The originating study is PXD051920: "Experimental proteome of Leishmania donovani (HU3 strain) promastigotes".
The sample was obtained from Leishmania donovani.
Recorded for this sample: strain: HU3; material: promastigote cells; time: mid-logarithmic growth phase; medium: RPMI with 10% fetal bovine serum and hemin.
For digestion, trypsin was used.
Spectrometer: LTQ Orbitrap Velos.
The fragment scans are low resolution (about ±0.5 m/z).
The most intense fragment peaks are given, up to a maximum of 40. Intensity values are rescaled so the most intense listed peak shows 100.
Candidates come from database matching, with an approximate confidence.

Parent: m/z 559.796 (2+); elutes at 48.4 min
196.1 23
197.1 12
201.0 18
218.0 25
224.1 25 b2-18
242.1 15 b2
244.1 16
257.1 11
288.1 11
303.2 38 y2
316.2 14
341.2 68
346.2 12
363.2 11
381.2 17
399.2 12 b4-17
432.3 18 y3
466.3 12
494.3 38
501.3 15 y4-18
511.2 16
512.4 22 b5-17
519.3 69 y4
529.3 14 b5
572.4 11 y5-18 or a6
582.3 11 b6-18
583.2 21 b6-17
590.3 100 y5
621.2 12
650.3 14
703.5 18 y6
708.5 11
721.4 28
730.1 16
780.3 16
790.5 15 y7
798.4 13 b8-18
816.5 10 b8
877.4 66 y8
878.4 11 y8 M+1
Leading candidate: QLSSLASEQR
Probability correct: 99%
Next best: -
Modified residues: none | Molecular formula: C45H79N15O18 | Calculated mass: 1117.5728 Da | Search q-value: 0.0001 | Precursor neutral mass: 1117.577 Da | Order taken from the database: Q1-L2, Q9-R10